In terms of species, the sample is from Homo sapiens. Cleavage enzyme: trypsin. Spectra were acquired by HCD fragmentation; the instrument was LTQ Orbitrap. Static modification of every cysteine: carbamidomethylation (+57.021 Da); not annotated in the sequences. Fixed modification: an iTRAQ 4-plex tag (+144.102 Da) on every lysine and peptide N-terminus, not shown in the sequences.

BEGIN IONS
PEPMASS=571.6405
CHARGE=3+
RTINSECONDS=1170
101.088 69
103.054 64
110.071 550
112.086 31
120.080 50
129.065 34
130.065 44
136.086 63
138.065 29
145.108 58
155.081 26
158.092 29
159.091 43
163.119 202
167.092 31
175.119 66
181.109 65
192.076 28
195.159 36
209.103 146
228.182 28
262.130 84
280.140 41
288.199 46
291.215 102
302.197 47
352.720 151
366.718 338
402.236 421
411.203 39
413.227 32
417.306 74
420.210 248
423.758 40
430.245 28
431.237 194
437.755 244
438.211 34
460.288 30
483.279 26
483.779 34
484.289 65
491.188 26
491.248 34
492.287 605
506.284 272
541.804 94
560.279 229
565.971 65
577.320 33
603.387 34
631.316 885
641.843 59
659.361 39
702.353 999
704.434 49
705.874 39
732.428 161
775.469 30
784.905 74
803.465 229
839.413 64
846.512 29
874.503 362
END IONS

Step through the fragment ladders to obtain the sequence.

Since the precursor at m/z 571.6405 has charge 3+, its neutral mass is 1711.900 Da.

y ladder as read from the C-terminus, with water plus a proton (19.018) as the base:
y1 175.119: +156.101 = R
y3 431.237: +256.118 = perhaps Q + Q
y4 560.279: +129.042 = E
y5 631.316: +71.037 = A
y6 702.353: +71.037 = A
y7 839.413: +137.060 = H
Delta (MH+ - last y): 873.49 = an open gap

Starting from a proton (1.007), the b series reads from the N-terminus:
b1 417.306: +416.299 = K(+144.10) with the terminal +144.10
b2 603.387: +186.081 = W
b3 732.428: +129.041 = E
b4 803.465: +71.037 = A
b5 874.503: +71.038 = A

These steps get as far as KWEAAHAAE<256.118>R, leaving the gaps open.

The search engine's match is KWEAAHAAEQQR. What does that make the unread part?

The gap of 256.118 is QQ, calculated 256.117.
Its calculated mass is 1711.900 Da, and the precursor gives 1711.900.

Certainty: very strong, 99%
Peak labels:
m/z 110.071: H immonium
m/z 112.086: R-NH3 immonium
m/z 145.108: cleaved tag
m/z 158.092: y1-NH3
m/z 159.091: W immonium
m/z 175.119: y1
m/z 181.109: internal AH-CO
m/z 209.103: internal AH
m/z 280.140: internal AAH
m/z 302.197: b2(2+)
m/z 366.718: b3(2+)
m/z 402.236: b4(2+)
m/z 411.203: y7-H2O(2+)
m/z 413.227: y3-H2O
m/z 417.306: b1
m/z 420.210: y7(2+)
m/z 431.237: y3
m/z 437.755: b5(2+)
m/z 491.248: y9(2+)
m/z 506.284: b6(2+)
m/z 541.804: b7(2+)
m/z 560.279: y4
m/z 565.971: precursor-NH3(3+)
m/z 577.320: b8(2+)
m/z 603.387: b2
m/z 631.316: y5
m/z 641.843: b9(2+)
m/z 702.353: y6
m/z 704.434: a3
m/z 705.874: b10(2+)
m/z 732.428: b3
m/z 775.469: a4
m/z 803.465: b4
m/z 839.413: y7
m/z 846.512: a5
m/z 874.503: b5